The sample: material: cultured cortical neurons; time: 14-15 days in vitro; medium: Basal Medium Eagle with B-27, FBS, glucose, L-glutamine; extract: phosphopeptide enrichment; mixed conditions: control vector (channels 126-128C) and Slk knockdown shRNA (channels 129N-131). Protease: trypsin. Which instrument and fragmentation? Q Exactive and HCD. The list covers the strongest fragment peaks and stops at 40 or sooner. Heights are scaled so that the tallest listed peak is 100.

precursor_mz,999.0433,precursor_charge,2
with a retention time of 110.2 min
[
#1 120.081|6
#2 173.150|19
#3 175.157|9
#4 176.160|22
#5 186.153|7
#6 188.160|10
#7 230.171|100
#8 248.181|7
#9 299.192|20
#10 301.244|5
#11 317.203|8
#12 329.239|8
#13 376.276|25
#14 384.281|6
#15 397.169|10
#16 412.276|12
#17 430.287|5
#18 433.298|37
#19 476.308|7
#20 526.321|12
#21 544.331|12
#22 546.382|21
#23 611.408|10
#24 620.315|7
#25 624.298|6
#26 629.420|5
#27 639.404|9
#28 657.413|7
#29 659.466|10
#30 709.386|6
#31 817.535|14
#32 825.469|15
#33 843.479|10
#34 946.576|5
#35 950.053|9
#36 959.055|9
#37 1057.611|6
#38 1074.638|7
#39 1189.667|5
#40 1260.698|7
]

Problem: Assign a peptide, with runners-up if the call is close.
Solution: [+229.1629]-S[+79.9663]LNIADQEGTLLGK[+229.1629] [firm]

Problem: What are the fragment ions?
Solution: 376.276: y1 | 433.298: y2 | 546.382: y3 | 659.466: y4 | 817.535: y6 | 946.576: y7 | 1074.638: y8 | 1189.667: y9 | 1260.698: y10 | 397.169: b1 | 624.298: b3 | 1057.611: y8-NH3 | 412.276: b2-H3PO4 | 526.321: b3-H3PO4 | 639.404: b4-H3PO4 | 825.469: b6-H3PO4 | 950.053: precursor-H3PO4 2+ | 230.171: intact tag

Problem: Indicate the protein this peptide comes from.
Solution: SURP and G-patch domain-containing protein 2 (Sugp2, Q8CH09), residues 206 to 219.